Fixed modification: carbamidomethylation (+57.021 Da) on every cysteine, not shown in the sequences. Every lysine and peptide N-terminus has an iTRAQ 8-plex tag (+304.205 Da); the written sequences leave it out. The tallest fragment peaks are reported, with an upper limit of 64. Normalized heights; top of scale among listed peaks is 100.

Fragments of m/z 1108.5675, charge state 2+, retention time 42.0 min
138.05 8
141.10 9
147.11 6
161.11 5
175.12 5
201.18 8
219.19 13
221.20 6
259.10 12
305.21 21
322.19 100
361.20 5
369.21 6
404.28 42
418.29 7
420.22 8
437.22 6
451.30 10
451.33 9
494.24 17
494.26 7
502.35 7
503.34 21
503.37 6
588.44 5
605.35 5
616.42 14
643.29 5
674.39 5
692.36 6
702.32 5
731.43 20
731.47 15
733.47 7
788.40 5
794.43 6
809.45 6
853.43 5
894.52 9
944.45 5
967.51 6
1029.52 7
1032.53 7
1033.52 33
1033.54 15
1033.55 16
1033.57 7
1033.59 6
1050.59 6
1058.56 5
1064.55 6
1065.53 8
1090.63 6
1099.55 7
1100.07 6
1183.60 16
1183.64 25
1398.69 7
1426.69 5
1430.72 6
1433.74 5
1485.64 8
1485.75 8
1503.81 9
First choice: VVLDYSSDPLITDGN[+0.9840]FR (99%)
Modifications: deamidation on N15 | Chemical formula: C92[13C]7H154N23[15N]O33 | Mass error: -5.0 ppm | Matched intensity: 45% | Bonds covered: 10 of 16 | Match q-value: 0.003 | From protein: Uncharacterized protein (Ahy_B03g062802, A0A444ZVR5) | Taxon: Arachis hypogaea | Residues whose order the peaks leave open: S6-D8, P9-D13
Labelled peaks:
  175.12 y1+
  305.21 intact tag
  322.19 y2+
  404.28 b1+
  437.22 y3+
  494.24 y4+
  503.34 b2+
  588.44 a3+
  616.42 b3+
  731.47 b4+
  894.52 b5+
  1033.54 y9+
  1050.59 b7-H2O+
  1099.55 p-H2O++
  1100.07 p-NH3++
  1183.60 b8+
  1485.64 y13+

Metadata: The sample comes from Arachis hypogaea. The sample: run type: fraction series; material: shell; extract: high-pH reversed-phase peptide fraction; itraq channels: mixed treatment conditions. The protease here was trypsin. MS/MS acquired on TripleTOF 5600.